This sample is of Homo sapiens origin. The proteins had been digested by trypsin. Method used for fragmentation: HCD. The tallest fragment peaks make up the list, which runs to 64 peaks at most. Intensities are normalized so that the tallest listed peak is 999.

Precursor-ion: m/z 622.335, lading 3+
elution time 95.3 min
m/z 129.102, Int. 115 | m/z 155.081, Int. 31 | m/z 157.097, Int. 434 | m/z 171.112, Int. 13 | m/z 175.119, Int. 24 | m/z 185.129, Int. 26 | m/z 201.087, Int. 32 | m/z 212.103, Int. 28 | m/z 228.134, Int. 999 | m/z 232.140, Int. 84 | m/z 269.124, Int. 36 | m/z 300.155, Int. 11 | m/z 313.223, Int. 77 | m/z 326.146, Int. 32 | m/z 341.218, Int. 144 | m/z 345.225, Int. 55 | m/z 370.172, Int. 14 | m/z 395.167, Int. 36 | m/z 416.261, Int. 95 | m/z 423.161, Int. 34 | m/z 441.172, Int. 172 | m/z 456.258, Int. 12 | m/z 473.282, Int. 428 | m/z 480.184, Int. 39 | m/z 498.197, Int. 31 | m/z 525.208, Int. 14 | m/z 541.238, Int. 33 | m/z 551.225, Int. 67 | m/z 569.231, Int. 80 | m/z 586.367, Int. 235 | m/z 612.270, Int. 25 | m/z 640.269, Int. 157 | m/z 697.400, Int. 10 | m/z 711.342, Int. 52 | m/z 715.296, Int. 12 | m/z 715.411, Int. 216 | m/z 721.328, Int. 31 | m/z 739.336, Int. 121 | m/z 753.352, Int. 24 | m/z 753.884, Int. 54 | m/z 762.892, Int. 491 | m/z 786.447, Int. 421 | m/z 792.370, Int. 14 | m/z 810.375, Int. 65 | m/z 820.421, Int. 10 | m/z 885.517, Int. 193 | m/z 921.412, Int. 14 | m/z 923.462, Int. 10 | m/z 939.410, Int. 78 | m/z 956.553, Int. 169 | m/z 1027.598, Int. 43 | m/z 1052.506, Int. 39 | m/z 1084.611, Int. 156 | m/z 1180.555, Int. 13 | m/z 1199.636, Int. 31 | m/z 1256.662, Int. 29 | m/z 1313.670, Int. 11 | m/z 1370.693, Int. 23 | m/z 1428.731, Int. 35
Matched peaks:
y(1)	175.119
y(2)	232.140
y(3)	345.225
y(4)	416.261
y(5)	473.282
y(6)	586.367
y(7)	715.411
y(8)	786.447
y(9)	885.517
y(10)	956.553
y(11)	1027.598
y(12)	1084.611
y(13)	1199.636
y(14)	1256.662
y(15)	1313.670
y(16)	1370.693
y(18) 2+	762.892
b(1)	157.097
b(2)	228.134
b(3)	341.218
y(5)-NH3	456.258
y(7)-H2O	697.400
y(18)-H2O 2+	753.884
a(1)	129.102
a(3)	313.223
int. PG	155.081
int. AV	171.112
int. AL	185.129
int. AE	201.087
int. PGG	212.103
int. PGGG	269.124
int. VAE	300.155
int. PGGGG	326.146
int. PGGGGD	441.172
Potential peptides:
- [Carbamyl]-LALPGGGGDGAAVAEIGALGR - confident
Mods: carbamylation on the N-terminus
Elemental formula: C79H133N25O27
Bond coverage: 19 of 20
From protein: Zinc finger and BTB domain-containing protein 4 (ZBTB4, Q9P1Z0)
Organism: Homo sapiens
Neutral mass: 1863.983 Da
Order not fixed by the main ion series: P4-G5